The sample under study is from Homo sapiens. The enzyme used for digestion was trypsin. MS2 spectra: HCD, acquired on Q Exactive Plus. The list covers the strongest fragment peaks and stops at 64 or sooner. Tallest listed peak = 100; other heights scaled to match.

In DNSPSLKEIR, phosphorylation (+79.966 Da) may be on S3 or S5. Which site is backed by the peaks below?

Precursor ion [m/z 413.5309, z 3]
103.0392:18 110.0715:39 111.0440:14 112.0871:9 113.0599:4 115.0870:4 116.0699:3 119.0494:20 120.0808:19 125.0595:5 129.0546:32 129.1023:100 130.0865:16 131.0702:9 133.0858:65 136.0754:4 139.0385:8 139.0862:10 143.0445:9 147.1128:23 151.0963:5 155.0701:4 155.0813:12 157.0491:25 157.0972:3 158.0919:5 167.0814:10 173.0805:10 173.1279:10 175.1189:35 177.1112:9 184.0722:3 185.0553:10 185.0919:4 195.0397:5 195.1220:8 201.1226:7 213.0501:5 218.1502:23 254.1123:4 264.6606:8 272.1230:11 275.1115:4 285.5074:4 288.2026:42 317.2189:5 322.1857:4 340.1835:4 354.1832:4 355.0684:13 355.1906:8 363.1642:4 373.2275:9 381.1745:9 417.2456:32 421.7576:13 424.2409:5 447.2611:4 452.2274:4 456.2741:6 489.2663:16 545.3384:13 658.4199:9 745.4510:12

Assigned site S3: DNS[+79.9663]PSLKEIR. The ions y6++ at 373.2275, y7++ at 421.7576 and y6 at 745.4510 fit S3 and not S5.

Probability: 0.99
Interpreted peaks: R-NH3 immonium 112.0871, y1-NH3 158.0919, y1 175.1189, b2-NH3 213.0501, y4-NH3++ 264.6606, y2 288.2026, y6++ 373.2275, y3 417.2456, y7++ 421.7576, y8-H3PO4++ 456.2741, y4 545.3384, y5 658.4199, y6 745.4510